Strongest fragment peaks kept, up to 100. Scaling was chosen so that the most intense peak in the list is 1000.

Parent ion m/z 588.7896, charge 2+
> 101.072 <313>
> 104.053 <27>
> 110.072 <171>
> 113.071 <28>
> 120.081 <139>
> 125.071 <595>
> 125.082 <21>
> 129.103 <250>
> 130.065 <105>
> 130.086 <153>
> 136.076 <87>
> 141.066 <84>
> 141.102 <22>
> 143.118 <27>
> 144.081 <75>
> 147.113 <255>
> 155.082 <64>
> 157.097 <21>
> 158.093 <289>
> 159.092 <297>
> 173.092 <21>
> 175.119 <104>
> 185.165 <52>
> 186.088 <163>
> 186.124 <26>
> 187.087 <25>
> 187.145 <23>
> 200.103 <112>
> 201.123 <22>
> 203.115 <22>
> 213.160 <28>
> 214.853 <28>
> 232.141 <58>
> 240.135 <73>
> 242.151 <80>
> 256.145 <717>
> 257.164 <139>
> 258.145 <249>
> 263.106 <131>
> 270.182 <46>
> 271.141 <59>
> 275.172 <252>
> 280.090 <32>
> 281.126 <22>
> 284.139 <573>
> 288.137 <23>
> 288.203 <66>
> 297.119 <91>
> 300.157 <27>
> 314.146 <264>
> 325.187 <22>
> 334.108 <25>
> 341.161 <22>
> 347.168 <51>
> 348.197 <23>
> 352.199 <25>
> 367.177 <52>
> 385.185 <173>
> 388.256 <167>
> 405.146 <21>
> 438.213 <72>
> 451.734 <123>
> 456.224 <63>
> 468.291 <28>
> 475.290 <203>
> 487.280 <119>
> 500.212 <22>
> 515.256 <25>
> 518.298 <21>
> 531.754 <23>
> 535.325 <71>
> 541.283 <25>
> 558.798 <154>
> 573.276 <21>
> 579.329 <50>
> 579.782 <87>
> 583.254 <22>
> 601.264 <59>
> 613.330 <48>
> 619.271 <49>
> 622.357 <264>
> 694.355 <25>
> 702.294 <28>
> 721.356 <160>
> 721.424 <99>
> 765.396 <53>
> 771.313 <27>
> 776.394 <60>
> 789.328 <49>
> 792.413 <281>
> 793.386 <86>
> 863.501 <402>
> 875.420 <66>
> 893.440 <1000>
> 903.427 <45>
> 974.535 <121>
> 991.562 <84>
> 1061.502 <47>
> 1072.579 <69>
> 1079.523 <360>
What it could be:
1) PWTAMDSLQK (confidence 99%)
Mods: none
Formula: C52H81N13O16S
Calculated monoisotopic mass: 1175.5645 Da
Precursor mass error: +0.1 ppm
Cleavages seen: 8 of 9
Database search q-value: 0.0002
Order not shown by the fragments: M5-D6
Ion assignments:
- y1, 147.11
- y2, 275.17
- y3, 388.26
- y4, 475.29
- y6, 721.36
- y8, 893.44
- y9, 1079.52
- b2, 284.14
- b3, 385.19
- b4, 456.22
- b6, 702.29
- b7, 789.33
- y1-H2O, 129.10
- y1-NH3, 130.09
- y2-H2O, 257.16
- y2-NH3, 258.15
- y9-H2O, 1061.50
- y9-NH3 2+, 531.75
- b3-H2O, 367.18
- b4-H2O, 438.21
- b7-H2O, 771.31
- a2, 256.15
- precursor-H2O 2+, 579.78
- internal-TA-H2O, 155.08
- internal-TA, 173.09
- internal-SL, 201.12
- internal-LQ, 242.15
- internal-WT, 288.14
- internal-MDS, 334.11
- internal-AMDS, 405.15
- immonium Q, 101.07
- immonium M, 104.05
- immonium W, 159.09

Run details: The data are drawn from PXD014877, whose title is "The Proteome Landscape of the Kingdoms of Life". Recorded for this sample: organism: Gallus gallus; fraction: high-pH fraction 7. The digestion used trypsin. Data were collected with HCD fragmentation on Q Exactive.